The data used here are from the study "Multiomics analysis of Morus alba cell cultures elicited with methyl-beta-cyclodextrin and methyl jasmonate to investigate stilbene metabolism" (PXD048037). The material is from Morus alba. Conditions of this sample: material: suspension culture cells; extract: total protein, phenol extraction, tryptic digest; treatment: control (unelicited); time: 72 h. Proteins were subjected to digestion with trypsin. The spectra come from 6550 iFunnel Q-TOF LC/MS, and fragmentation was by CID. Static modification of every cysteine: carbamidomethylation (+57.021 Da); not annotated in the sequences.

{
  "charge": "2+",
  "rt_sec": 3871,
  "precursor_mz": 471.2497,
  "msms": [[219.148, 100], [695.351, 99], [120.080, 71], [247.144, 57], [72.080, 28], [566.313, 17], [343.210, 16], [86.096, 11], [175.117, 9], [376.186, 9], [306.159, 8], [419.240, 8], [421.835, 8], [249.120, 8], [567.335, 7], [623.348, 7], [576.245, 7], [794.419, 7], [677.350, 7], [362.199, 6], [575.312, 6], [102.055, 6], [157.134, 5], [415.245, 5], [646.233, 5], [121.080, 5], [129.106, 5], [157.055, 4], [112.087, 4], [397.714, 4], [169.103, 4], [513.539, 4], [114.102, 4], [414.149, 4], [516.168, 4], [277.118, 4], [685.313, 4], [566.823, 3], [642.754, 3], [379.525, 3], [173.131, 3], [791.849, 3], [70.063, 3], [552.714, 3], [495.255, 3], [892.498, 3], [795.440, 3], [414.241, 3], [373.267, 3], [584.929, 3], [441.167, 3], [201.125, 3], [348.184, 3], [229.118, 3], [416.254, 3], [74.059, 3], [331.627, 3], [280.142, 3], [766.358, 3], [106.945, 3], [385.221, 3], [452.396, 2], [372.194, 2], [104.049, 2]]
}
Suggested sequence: FVEFLMR (confidence 99%)
Modified residues: none
Elemental formula: C45H68N10O10S
Precursor mass error: +0.8 ppm
Bonds covered: 6 of 6
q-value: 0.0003
Observed mass: 940.485 Da
Stretches of unproven order: none
Fragment assignments: 175.117 is y1, 306.159 is y2, 419.240 is y3, 566.313 is y4, 695.351 is y5, 348.184 is y5++, 794.419 is y6, 397.714 is y6++, 247.144 is b2, 376.186 is b3, 677.350 is y5-H2O, 219.148 is a2, 229.118 is internal VE, 277.118 is internal EF, 72.080 is imm(V), 86.096 is imm(L/I), 102.055 is imm(E), 112.087 is imm(R-NH3), 120.080 is imm(F)